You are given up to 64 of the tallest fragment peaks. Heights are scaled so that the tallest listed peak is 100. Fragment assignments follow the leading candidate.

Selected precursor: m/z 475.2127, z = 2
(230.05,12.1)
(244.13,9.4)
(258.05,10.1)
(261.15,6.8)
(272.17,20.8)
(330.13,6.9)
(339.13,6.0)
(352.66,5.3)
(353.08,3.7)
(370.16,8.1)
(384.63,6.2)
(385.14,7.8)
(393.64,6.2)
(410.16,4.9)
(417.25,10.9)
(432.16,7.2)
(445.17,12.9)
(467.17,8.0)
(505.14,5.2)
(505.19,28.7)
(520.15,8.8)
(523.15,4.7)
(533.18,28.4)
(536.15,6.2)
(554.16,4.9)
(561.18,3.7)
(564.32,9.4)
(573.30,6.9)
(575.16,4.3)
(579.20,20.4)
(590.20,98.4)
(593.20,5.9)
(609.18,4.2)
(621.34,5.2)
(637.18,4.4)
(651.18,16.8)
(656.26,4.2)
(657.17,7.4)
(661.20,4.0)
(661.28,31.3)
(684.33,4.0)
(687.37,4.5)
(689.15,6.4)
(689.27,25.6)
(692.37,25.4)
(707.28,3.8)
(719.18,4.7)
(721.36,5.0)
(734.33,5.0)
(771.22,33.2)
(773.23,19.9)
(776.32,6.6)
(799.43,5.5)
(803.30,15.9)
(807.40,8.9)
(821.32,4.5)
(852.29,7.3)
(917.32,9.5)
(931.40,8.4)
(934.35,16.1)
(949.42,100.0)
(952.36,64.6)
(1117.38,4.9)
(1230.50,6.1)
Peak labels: 261.15 (y2); 417.25 (y4); 564.32 (y5); 621.34 (y6); 692.37 (y7); 258.05 (b2); 533.18 (b5); 590.20 (b6); 689.27 (b7); 244.13 (y2-17); 505.19 (a5); 661.28 (a7); 949.42 (precursor)
Candidate: C[+57.0215]D[-18.0106]AGFGVNK
Reliability: highly likely, 90%
Mods: carbamidomethylation on C1 and dehydration on D2 | Theoretical neutral mass: 948.4124 Da | Error: -1.6 ppm | Bonds covered: 6 of 8 | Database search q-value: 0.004 | Observed mass: 948.411 Da

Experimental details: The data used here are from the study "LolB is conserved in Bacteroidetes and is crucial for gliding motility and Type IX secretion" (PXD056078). The material is from Flavobacterium johnsoniae. Digestion: trypsin. Run on timsTOF Pro.